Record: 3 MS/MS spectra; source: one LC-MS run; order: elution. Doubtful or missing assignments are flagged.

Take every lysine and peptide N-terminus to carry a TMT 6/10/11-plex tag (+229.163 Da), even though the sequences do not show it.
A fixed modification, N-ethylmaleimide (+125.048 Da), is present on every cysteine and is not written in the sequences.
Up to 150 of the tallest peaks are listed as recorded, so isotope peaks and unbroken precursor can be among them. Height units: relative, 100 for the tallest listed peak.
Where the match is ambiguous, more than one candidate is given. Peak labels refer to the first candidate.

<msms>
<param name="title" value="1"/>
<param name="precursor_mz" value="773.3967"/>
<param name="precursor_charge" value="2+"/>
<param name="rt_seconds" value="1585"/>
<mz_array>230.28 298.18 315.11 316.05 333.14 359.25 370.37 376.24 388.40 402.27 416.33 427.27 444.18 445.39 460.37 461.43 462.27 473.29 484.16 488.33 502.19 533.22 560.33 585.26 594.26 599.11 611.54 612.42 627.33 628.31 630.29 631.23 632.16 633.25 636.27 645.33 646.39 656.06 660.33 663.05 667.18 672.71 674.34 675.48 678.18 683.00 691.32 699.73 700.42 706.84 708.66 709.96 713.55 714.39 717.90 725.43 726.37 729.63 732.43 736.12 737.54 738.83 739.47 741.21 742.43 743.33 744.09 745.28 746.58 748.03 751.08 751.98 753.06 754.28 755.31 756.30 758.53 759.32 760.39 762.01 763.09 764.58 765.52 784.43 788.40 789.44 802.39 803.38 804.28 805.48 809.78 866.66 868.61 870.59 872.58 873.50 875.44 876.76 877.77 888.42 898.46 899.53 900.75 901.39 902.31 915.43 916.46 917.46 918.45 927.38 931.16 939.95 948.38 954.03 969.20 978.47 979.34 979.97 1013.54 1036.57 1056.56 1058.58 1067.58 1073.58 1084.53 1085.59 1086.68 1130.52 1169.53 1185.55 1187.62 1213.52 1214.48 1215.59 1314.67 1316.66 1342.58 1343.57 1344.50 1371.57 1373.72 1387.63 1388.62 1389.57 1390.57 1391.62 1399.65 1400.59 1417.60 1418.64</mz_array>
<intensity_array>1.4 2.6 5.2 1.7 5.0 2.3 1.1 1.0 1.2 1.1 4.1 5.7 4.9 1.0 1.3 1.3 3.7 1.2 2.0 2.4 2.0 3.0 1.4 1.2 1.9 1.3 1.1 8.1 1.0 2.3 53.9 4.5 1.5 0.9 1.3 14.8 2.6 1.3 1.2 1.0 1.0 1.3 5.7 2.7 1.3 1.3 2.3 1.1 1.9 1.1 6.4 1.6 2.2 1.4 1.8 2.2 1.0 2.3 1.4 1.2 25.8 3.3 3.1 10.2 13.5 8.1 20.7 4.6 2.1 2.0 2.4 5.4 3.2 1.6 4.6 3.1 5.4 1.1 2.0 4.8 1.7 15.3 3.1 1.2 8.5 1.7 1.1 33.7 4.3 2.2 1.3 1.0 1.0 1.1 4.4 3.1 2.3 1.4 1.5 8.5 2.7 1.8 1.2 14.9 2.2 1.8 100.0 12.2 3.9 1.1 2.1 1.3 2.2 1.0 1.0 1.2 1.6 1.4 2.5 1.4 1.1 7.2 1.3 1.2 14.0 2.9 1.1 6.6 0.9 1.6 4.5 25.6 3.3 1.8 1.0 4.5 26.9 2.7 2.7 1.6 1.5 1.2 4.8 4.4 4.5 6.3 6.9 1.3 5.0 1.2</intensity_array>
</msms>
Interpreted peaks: 359.25 b1 | 444.18 y4-NH3 | 488.33 b2 | 628.31 y6-NH3 | 645.33 y6 | 674.34 b3 | 675.48 b3 isotope | 758.53 y7 | 760.39 a4 | 764.58 parent-H2O²⁺ | 788.40 b4 | 789.44 b4 isotope | 872.58 y8 | 901.39 b5 | 902.31 b5 isotope | 1058.58 y9 | 1085.59 b7 | 1086.68 b7 isotope | 1187.62 y10
Best candidate: EEWNIPSGQTR
Confidence: 55%

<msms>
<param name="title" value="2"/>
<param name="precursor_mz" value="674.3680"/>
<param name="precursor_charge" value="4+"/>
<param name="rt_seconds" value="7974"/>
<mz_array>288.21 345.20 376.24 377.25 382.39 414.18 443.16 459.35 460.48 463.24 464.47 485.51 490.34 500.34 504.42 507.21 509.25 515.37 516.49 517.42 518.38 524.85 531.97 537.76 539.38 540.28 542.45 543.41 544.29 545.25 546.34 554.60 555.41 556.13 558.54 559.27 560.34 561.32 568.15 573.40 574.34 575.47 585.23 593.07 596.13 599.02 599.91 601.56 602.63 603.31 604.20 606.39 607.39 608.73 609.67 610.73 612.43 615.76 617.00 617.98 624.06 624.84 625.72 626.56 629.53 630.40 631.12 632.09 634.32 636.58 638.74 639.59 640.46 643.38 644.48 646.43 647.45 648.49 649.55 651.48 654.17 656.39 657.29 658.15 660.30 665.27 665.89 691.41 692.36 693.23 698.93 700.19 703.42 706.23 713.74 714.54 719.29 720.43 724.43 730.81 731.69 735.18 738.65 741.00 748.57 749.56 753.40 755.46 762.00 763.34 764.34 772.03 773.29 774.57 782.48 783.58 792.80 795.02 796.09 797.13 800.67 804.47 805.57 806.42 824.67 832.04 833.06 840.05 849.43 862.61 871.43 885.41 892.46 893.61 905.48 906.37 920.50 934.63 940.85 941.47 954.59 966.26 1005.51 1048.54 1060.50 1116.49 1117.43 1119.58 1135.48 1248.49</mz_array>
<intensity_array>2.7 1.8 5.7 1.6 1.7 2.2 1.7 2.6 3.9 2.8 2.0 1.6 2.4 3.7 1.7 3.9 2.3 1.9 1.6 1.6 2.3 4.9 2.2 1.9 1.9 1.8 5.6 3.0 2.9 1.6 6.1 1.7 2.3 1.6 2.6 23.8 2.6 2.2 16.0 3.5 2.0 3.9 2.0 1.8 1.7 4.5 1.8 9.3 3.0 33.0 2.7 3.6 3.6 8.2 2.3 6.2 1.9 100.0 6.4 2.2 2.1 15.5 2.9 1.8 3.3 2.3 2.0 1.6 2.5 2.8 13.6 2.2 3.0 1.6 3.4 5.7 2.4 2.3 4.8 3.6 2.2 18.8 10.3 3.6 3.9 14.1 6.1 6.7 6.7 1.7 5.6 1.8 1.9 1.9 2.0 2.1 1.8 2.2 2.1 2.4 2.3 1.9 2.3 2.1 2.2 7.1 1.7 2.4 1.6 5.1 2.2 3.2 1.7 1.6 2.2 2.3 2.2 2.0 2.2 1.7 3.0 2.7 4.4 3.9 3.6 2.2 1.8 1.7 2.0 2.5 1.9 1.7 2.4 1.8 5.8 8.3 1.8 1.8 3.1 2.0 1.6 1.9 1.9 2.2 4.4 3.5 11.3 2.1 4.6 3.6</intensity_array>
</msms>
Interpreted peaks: nothing assigned
Best candidate: not identified

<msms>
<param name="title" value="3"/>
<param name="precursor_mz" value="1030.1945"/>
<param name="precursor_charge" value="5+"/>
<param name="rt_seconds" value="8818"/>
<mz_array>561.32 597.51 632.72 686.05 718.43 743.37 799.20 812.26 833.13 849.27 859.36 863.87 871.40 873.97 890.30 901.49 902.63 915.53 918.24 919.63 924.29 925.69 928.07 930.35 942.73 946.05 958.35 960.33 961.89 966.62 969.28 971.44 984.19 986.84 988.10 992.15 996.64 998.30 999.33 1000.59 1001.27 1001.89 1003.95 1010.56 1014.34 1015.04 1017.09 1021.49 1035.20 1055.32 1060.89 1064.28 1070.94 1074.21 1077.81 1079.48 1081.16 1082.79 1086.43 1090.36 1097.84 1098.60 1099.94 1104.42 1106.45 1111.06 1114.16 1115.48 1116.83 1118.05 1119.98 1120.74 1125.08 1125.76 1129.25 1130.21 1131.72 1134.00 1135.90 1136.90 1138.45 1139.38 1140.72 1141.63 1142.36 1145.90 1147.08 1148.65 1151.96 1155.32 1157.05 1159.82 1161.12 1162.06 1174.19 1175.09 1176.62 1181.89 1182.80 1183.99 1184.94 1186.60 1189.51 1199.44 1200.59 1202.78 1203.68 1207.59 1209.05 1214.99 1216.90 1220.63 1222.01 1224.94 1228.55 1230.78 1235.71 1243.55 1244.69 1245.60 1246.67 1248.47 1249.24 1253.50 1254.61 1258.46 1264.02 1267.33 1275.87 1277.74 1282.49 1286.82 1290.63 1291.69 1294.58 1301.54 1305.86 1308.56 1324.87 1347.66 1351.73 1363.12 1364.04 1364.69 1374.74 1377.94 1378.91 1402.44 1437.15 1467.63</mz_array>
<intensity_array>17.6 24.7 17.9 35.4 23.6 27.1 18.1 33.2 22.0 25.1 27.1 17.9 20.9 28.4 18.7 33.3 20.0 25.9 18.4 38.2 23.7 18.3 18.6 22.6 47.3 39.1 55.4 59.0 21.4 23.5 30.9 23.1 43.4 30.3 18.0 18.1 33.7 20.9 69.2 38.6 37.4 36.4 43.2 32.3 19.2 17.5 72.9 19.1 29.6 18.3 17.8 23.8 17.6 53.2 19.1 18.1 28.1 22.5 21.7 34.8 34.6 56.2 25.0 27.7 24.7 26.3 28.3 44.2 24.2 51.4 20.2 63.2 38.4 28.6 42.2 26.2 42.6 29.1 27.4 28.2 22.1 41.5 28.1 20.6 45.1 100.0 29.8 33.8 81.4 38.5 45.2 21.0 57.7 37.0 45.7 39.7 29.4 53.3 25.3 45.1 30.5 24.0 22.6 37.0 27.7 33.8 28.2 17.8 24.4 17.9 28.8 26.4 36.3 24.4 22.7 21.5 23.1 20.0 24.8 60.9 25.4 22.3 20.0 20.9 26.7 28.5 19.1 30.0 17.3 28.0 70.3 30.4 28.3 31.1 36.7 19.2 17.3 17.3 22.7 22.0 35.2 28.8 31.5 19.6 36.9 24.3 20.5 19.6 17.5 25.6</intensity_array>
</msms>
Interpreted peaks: nothing assigned
Best candidate: no peptide assigned

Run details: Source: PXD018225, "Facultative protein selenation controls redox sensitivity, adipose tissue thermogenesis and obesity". Sample: Mus musculus. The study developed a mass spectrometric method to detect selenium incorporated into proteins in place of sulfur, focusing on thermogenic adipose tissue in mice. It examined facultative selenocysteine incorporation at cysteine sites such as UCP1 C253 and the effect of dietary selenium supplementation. The proteins were cleaved with trypsin. Instrument: LTQ Orbitrap Velos; fragmentation: CID. MS2 resolution: low (0.5 m/z tolerance).